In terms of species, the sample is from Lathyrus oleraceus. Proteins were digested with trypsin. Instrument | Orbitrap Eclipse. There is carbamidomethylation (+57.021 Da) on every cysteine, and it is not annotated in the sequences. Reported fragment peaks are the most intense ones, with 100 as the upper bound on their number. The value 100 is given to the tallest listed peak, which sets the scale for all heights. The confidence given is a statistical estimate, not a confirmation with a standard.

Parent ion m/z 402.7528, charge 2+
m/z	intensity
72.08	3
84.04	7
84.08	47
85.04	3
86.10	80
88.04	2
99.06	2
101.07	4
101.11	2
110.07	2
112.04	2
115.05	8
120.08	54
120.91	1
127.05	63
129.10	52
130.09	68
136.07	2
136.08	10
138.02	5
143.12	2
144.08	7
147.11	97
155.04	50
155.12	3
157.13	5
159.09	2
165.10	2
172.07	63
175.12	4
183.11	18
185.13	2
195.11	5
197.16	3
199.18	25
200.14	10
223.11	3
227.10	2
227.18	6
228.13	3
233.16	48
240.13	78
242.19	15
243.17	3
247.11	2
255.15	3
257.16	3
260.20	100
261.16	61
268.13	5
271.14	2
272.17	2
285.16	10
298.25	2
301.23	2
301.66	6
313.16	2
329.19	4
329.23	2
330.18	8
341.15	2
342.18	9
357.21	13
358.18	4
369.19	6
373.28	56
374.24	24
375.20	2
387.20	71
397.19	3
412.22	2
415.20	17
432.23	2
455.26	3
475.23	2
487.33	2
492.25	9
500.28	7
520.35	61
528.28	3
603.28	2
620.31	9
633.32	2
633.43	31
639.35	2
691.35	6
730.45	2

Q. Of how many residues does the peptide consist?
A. A total of 7 residues.

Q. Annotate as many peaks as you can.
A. 147.11 [y1], 260.20 [y2], 373.28 [y3], 520.35 [y4], 633.43 [y5], 374.24 [y6²⁺], 172.07 [b2], 285.16 [b3], 432.23 [b4], 129.10 [y1-H2O], 130.09 [y1-NH3], 242.19 [y2-H2O], 243.17 [y2-NH3], 730.45 [y6-NH3], 155.04 [b2-NH3], 268.13 [b3-NH3], 415.20 [b4-NH3], 528.28 [b5-NH3], 144.08 [a2], 257.16 [a3], 199.18 [internal IL-CO], 200.14 [internal NL-CO], 227.18 [internal IL], 228.13 [internal NL], 233.16 [internal LF-CO], 261.16 [internal LF], 375.20 [internal NLF], 487.33 [internal LFIL], 84.08 [K-NH3 immonium], 86.10 [L/I immonium], 101.11 [K immonium], 120.08 [F immonium]

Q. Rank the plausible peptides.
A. GNLFILK
Probability correct: 99%

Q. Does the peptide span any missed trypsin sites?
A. Missed cleavages: none.